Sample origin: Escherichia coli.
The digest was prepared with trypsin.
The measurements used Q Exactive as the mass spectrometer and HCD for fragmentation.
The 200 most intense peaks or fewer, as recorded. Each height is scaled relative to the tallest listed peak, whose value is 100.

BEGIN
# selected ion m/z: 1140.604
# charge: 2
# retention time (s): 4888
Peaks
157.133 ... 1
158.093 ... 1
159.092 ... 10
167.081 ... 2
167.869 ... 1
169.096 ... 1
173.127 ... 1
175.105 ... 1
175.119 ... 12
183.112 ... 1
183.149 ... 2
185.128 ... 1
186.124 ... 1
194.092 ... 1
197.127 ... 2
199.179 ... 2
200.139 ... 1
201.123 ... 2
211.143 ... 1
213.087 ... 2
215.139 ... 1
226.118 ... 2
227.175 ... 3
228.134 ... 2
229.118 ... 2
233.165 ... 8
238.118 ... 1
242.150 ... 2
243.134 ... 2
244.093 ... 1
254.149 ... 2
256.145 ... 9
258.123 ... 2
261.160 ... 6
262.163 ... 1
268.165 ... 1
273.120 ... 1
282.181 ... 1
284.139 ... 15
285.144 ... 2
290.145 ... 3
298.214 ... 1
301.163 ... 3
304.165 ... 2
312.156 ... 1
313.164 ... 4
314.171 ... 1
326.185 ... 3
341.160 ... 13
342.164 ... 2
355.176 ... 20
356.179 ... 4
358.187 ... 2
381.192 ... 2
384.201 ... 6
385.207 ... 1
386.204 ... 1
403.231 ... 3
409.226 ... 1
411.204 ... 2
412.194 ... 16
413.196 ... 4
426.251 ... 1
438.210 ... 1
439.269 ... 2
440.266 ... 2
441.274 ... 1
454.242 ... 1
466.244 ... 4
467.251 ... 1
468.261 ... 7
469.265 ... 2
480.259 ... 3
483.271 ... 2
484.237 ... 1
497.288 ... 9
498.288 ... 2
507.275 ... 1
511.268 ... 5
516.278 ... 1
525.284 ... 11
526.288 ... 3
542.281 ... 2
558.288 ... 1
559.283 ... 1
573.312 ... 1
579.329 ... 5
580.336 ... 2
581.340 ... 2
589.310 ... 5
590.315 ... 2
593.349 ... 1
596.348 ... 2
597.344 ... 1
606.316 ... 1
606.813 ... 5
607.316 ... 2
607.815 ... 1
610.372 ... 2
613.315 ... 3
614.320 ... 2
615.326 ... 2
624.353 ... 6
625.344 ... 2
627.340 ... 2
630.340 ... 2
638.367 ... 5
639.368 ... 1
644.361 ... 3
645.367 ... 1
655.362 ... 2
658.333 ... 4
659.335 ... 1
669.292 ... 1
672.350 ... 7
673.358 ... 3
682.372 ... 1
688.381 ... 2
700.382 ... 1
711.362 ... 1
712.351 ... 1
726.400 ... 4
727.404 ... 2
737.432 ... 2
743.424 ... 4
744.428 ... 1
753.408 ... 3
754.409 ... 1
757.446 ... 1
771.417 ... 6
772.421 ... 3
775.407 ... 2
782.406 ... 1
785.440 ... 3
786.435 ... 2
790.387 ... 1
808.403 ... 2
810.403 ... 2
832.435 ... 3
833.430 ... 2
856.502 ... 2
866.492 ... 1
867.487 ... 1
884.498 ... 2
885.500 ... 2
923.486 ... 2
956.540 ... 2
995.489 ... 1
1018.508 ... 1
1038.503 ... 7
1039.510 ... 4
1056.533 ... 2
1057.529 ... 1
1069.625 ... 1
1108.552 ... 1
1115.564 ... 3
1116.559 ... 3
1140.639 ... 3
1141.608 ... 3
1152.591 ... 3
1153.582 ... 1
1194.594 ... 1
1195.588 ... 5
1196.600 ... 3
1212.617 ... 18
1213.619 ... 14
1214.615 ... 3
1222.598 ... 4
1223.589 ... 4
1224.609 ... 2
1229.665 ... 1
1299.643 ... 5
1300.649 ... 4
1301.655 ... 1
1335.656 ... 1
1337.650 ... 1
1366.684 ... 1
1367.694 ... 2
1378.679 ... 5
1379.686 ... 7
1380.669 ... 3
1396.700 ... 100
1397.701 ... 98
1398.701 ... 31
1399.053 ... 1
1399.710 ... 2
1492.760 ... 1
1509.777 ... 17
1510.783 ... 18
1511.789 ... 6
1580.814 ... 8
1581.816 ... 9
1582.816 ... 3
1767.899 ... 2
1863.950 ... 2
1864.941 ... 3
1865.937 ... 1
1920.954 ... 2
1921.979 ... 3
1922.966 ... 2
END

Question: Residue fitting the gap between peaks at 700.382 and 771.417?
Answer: The gap amounts to 71.035; the matching residue is alanine (A) at residue mass 71.037.

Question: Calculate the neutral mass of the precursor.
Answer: The value is 2279.193 Da, the product of (m/z − 1.00728) and 2.

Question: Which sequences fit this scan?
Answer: LFVGPWALPSPPWGSVWLDR
Probability: 99%
Could also be: n/a

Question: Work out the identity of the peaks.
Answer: 157.133 = int(AL-CO), 158.093 = y1-NH3, 159.092 = imm(W), 175.119 = y1, 183.149 = int(LP-CO), 185.128 = int(AL), 201.123 = int(LD-CO), 211.143 = int(LP), 229.118 = int(LD), 233.165 = a2, 254.149 = int(VGP), 256.145 = int(PW-CO), 258.123 = int(WA), 261.160 = b2, 262.163 = b2 isotope, 273.120 = y2-NH3, 282.181 = int(ALP), 284.139 = int(PW), 285.144 = int(PW) isotope, 290.145 = y2, 304.165 = int(FVG), 341.160 = int(GPW), 342.164 = int(GPW) isotope, 355.176 = int(PWA), 356.179 = int(PWA) isotope, 381.192 = int(PPW), 386.204 = y3-NH3, 403.231 = y3, 412.194 = int(GPWA), 413.196 = int(GPWA) isotope, 438.210 = int(PPWG), 468.261 = int(PWAL), 469.265 = int(PWAL) isotope, 589.310 = y4, 590.315 = y4 isotope, 606.813 = y10^2+, 607.316 = y10^2+ isotope, 607.815 = y10^2+ 2nd isotope, 682.372 = b6-H2O, 688.381 = y5, 700.382 = b6, 743.424 = a7, 744.428 = a7 isotope, 753.408 = b7-H2O, 754.409 = b7-H2O isotope, 771.417 = b7, 772.421 = b7 isotope, 775.407 = y6, 782.406 = y14-NH3^2+, 832.435 = y7, 856.502 = a8, 866.492 = b8-H2O, 884.498 = b8, 885.500 = b8 isotope, 923.486 = y16-H2O^2+, 1018.508 = y8, 1115.564 = y9, 1116.559 = y9 isotope, 1194.594 = y10-H2O, 1195.588 = y10-NH3, 1196.600 = y10-NH3 isotope, 1212.617 = y10, 1213.619 = y10 isotope, 1214.615 = y10 2nd isotope, 1299.643 = y11, 1300.649 = y11 isotope, 1301.655 = y11 2nd isotope, 1378.679 = y12-H2O, 1379.686 = y12-NH3, 1396.700 = y12, 1397.701 = y12 isotope, 1398.701 = y12 2nd isotope, 1399.710 = y12 3rd isotope, 1492.760 = y13-NH3, 1509.777 = y13, 1510.783 = y13 isotope, 1511.789 = y13 2nd isotope, 1580.814 = y14, 1581.816 = y14 isotope, 1582.816 = y14 2nd isotope, 1863.950 = y16, 1864.941 = y16 isotope, 1865.937 = y16 2nd isotope, 1920.954 = y17

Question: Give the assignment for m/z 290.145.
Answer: The ion at m/z 290.145 is y2, corresponding to the last 2 residues (DR), charge 1+.

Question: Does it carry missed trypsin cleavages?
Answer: None present.

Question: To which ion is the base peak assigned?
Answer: It is y12 at m/z 1396.700: the last 12 residues (PSPPWGSVWLDR), charge 1+.